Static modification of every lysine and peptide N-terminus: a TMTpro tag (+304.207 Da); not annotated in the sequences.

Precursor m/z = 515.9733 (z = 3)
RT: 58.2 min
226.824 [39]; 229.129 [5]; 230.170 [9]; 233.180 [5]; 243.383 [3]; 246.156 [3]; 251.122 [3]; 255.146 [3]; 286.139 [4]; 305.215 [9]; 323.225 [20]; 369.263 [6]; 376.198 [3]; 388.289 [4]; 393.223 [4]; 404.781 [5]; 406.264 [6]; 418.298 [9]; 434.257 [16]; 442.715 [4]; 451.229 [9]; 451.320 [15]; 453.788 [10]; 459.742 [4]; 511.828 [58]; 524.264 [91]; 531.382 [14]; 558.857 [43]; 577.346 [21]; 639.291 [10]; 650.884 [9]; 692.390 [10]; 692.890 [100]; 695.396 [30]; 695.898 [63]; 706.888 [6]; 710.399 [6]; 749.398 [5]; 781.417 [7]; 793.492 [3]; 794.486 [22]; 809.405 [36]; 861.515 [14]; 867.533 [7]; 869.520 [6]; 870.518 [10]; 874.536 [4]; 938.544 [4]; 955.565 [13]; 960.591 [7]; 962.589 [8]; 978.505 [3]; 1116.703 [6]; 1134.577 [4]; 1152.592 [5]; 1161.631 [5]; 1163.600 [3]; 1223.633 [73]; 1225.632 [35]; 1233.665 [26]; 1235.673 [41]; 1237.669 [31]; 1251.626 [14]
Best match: KAVDMFAR
Probability: 0.99
Runners-up: none found
Calculated mass: 1544.8994 Da
Share of listed intensity explained: 25%
Bonds covered: 6 of 7
Measured neutral mass: 1544.898 Da
Order not shown by the fragments: A7-R8
Peaks accounted for:
226.824 [39] [unknown]; 229.129 [5] [y_2-NH3]; 230.170 [9] [unknown]; 233.180 [5] [unknown]; 243.383 [3] [unknown]; 246.156 [3] [y_2]; 251.122 [3] [unknown]; 255.146 [3] [unknown]; 286.139 [4] [internal-AVD]; 305.215 [9] [whole tag]; 323.225 [20] [unknown]; 369.263 [6] [b_1 2+]; 376.198 [3] [y_3-NH3]; 388.289 [4] [unknown]; 393.223 [4] [y_3]; 404.781 [5] [b_2 2+]; 406.264 [6] [unknown]; 418.298 [9] [unknown]; 434.257 [16] [unknown]; 442.715 [4] [unknown]; 451.229 [9] [unknown]; 451.320 [15] [unknown]; 453.788 [10] [unknown]; 459.742 [4] [unknown]; 511.828 [58] [b_4 2+]; 524.264 [91] [y_4]; 531.382 [14] [unknown]; 558.857 [43] [unknown]; 577.346 [21] [b_5 2+]; 639.291 [10] [y_5]; 650.884 [9] [b_6 2+]; 692.390 [10] [unknown]; 692.890 [100] [unknown]; 695.396 [30] [unknown]; 695.898 [63] [unknown]; 706.888 [6] [unknown]; 710.399 [6] [unknown]; 749.398 [5] [unknown]; 781.417 [7] [unknown]; 793.492 [3] [unknown]; 794.486 [22] [unknown]; 809.405 [36] [y_7]; 861.515 [14] [unknown]; 867.533 [7] [unknown]; 869.520 [6] [unknown]; 870.518 [10] [unknown]; 874.536 [4] [unknown]; 938.544 [4] [unknown]; 955.565 [13] [unknown]; 960.591 [7] [unknown]; 962.589 [8] [unknown]; 978.505 [3] [unknown]; 1116.703 [6] [unknown]; 1134.577 [4] [unknown]; 1152.592 [5] [unknown]; 1161.631 [5] [unknown]; 1163.600 [3] [unknown]; 1223.633 [73] [unknown]; 1225.632 [35] [unknown]; 1233.665 [26] [unknown]; 1235.673 [41] [unknown]; 1237.669 [31] [unknown]; 1251.626 [14] [unknown]

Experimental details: The origin of the sample is Bdellovibrio bacteriovorus HD100. The sample: strain: HD100 and K-12 MG1655; material: cell pellet; genotype: wild type; medium: Ca/HEPES buffer. Digest: trypsin. Analysis was carried out on Orbitrap Fusion Lumos.